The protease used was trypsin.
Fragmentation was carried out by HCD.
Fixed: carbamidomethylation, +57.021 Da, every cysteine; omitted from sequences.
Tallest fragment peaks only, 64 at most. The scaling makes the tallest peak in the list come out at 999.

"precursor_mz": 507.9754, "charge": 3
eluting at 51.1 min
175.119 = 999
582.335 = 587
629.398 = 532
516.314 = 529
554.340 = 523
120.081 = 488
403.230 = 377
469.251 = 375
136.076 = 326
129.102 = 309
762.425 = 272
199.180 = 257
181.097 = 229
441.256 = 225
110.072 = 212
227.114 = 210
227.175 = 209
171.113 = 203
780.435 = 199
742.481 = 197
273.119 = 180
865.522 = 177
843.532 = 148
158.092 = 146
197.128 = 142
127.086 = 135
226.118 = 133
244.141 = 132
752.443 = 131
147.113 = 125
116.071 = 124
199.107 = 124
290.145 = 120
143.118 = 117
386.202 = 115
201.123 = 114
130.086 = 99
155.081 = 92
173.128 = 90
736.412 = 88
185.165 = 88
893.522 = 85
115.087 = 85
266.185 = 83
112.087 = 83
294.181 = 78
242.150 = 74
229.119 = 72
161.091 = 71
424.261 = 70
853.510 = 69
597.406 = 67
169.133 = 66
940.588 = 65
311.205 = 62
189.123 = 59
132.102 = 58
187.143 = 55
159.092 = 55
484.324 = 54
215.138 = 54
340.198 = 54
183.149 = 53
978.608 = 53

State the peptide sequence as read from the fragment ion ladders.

Precursor (3+) at m/z 507.9754: neutral mass 1520.904 Da.

Starting from water plus a proton (19.018), the y series reads from the C-terminus:
y1 175.119: +156.101 = R
y2 290.145: +115.026 = D
y3 403.230: +113.085 = L/I
y4 516.314: +113.084 = L/I
y5 629.398: +113.084 = L/I
y6 742.481: +113.083 = L/I
y7 843.532: +101.051 = T
y8 940.588: +97.056 = P
Going from the last y ion to the whole peptide (MH+): 581.32 = a gap of unknown composition

For the b series, read from the N-terminus and start from a proton (1.007):
b2 244.141: +243.134 = possibly D + K, or R + S (order not shown)
b? 469.251: +225.110 = possibly P + Q (order not shown)
b? 582.335: +113.084 = L/I
b? 780.435: +198.100 = possibly P + T (order not shown)
b? 893.522: +113.087 = L/I

Reading, N- to C-terminus: <243.134><225.110>LPTLLLLDR (unresolved stretches are given as masses). L is written for L/I.

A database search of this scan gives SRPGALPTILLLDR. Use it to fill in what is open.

243.134 Da is SR, whose residues add up to 243.133.
225.110 Da is PGA, whose residues add up to 225.111.
Calculated mass 1520.904 Da; observed 1520.904 Da.

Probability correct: 0.99
Identified fragments:
  112.087 immonium R-NH3
  127.086 PG-CO internal
  155.081 PG internal
  158.092 y1-NH3
  171.113 PT-CO internal
  175.119 y1
  181.097 PT-H2O internal
  187.143 TI-CO internal
  197.128 TI-H2O internal
  199.107 PT internal
  199.180 IL-CO internal
  201.123 LD-CO internal
  215.138 TI internal
  226.118 PGA internal
  227.114 b2-NH3
  227.175 IL internal
  229.119 LD internal
  242.150 GAL internal
  244.141 b2
  273.119 y2-NH3
  290.145 y2
  340.198 b7++
  386.202 y3-NH3
  403.230 y3
  441.256 a5
  469.251 b5
  516.314 y4
  554.340 y10-NH3++
  582.335 b6
  629.398 y5
  742.481 y6
  752.443 a8
  762.425 b8-H2O
  780.435 b8
  843.532 y7
  865.522 a9
  893.522 b9
  940.588 y8